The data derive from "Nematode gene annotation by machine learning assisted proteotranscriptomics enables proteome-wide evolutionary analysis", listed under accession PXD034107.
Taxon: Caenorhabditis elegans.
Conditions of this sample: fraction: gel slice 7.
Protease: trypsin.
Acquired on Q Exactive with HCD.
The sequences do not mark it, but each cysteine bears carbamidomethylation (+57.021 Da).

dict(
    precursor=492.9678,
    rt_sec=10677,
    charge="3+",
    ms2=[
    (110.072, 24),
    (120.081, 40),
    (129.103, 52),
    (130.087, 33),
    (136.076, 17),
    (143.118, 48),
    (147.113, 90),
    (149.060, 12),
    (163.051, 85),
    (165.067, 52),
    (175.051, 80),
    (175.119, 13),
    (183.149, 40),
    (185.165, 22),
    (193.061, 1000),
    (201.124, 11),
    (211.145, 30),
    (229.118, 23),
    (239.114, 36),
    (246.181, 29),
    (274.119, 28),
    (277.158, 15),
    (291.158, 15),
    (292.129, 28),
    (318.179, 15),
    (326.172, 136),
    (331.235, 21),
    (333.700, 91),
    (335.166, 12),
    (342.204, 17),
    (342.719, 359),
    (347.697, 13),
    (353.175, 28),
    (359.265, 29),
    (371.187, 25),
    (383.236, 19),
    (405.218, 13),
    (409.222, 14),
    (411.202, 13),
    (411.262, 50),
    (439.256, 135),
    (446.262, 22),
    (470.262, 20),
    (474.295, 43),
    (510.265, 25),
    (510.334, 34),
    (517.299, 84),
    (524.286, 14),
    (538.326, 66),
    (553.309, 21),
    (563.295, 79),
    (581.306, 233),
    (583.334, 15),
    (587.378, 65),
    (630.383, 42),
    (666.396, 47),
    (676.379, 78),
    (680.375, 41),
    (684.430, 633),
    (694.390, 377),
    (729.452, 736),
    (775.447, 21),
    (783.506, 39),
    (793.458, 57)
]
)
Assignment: GITHTAIVPLDLVK, 0.99
PTMs: none
Formula: C68H117N17O19
Backbone bonds with an ion: 10 of 13
Neutral mass: 1475.882 Da
Identified fragments: 110.072 (imm. H), 129.103 (y1-H2O), 130.087 (y1-NH3), 143.118 (a2), 147.113 (y1), 183.149 (internal PL-CO), 201.124 (internal LD-CO), 211.145 (internal PL), 229.118 (internal LD), 239.114 (internal TH), 246.181 (y2), 291.158 (b6++), 326.172 (internal PLD), 342.204 (internal LDL), 342.719 (y6++), 347.697 (b7++), 359.265 (y3), 409.222 (b4), 411.202 (internal THTA), 439.256 (internal PLDL), 474.295 (y4), 510.265 (b5), 538.326 (internal PLDLV), 553.309 (a6), 563.295 (b6-H2O), 581.306 (b6), 587.378 (y5), 666.396 (a7), 676.379 (b7-H2O), 684.430 (y6), 694.390 (b7), 775.447 (b8-H2O), 783.506 (y7), 793.458 (b8)